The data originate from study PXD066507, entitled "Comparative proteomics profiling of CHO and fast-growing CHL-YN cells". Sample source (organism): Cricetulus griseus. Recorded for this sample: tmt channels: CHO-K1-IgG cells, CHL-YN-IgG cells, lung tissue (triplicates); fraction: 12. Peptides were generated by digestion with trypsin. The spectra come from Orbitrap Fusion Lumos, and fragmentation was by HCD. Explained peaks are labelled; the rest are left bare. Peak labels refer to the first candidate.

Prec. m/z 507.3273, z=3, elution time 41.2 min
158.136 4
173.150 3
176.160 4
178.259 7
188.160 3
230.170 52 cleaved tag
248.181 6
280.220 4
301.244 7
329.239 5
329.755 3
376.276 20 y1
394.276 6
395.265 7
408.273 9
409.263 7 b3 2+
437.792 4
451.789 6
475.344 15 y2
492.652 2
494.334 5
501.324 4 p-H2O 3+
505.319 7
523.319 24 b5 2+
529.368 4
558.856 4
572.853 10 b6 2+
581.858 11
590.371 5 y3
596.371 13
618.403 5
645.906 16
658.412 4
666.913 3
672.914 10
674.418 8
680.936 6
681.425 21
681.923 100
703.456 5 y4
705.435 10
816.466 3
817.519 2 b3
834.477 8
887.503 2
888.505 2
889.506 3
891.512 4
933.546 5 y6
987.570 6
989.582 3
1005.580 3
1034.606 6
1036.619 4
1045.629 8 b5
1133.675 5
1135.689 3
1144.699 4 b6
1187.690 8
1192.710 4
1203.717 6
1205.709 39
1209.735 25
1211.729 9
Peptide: [+229.1629]-K[+229.1629]TELDVK[+229.1629]
Confidence: good
Runners-up: [+229.1629]-VK[+229.1629]ESLEK[+229.1629] [speculative]
Mods: a TMT 6/10/11-plex tag on the N-terminus, a TMT 6/10/11-plex tag on K1 and a TMT 6/10/11-plex tag on K7
Formula: C60[13C]12H125N12[15N]3O19
Monoisotopic mass: 1518.9590 Da
Intensity explained: 27%
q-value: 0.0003
Neutral mass: 1518.960 Da
Order not fixed by the main ion series: T2-E3